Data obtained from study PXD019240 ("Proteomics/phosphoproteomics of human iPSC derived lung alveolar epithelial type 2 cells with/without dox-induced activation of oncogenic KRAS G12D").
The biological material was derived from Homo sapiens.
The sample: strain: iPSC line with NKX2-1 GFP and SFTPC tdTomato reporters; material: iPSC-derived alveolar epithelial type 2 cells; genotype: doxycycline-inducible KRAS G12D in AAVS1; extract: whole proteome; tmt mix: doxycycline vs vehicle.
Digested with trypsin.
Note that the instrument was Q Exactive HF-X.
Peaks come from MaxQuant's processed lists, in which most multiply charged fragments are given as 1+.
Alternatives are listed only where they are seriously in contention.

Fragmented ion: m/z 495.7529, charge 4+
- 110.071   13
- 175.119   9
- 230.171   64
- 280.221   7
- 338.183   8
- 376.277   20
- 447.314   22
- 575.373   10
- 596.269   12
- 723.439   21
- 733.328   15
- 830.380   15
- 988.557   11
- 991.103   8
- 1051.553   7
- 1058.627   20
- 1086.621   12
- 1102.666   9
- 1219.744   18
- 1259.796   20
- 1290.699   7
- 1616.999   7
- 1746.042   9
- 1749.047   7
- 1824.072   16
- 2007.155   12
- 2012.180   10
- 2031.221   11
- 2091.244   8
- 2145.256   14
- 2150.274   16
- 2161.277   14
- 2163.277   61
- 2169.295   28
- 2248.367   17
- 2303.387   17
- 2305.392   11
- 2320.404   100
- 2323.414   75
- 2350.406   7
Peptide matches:
1. (tmt)-M(ox)DDK(tmt)SVPHEEYR	0.90
PTMs: a TMT 6/10/11-plex tag on the N-terminus, oxidation on M1 and a TMT 6/10/11-plex tag on K4; Chemical formula: C79[13C]8H136N20[15N]2O28S; Monoisotopic mass: 1978.9824 Da; Matched intensity: 20%; Cleavages seen: 6 of 11; Source protein: Myelin expression factor 2 (MYEF2, Q9P2K5); Observed mass: 1978.982 Da
Interpreted peaks: immonium H at 110.071, y1 at 175.119, whole tag at 230.171, y2 at 338.183, y4 at 596.269, y5 at 733.328, y6 at 830.380, b5 at 1051.553, b6-CH4SO at 1086.621